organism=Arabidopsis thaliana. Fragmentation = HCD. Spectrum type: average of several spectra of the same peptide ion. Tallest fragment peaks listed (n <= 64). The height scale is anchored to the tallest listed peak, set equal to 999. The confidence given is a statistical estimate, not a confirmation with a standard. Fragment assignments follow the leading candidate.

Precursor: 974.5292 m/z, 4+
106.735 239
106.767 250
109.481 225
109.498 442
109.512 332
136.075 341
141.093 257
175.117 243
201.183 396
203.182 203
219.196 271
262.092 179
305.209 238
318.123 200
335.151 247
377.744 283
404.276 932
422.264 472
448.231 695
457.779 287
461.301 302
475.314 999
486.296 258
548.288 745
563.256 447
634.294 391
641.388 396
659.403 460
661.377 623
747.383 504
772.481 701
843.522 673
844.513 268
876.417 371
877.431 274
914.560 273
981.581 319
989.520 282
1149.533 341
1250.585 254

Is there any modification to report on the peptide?
Yes, an iTRAQ 8-plex tag on the N-terminus, carbamidomethylation on C9, an iTRAQ 8-plex tag on K14, carbamidomethylation on C23 and carbamidomethylation on C30.

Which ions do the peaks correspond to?
- 175.12: y1 +R
- 335.15: y2 +C[Carbamidomethyl]
- 448.23: y3 +I
- 563.26: y4 +D
- 634.29: y5 +A
- 747.38: y6 +L
- 876.42: y7 +E
- 989.52: y8 +L
- 1149.53: y9 +C[Carbamidomethyl]
- 1250.59: y10 +T
- 404.28: b1 +[iTRAQ8plex]-V
- 475.31: b2 +A
- 659.40: b4 +PS
- 772.48: b5 +L
- 843.52: b6 +A
- 914.56: b7 +A
- 981.58: b14(2+)
- 318.12: y2-NH3
- 641.39: b4-H2O
- 305.21: tag ion
- 844.51: b6 iso1
- 877.43: y7 iso1

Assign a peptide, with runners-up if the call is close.
[iTRAQ8plex]-VAPSLAAGC[Carbamidomethyl]TAILK[iTRAQ8plex]PSELASVTC[Carbamidomethyl]LELADIC[Carbamidomethyl]R [confident]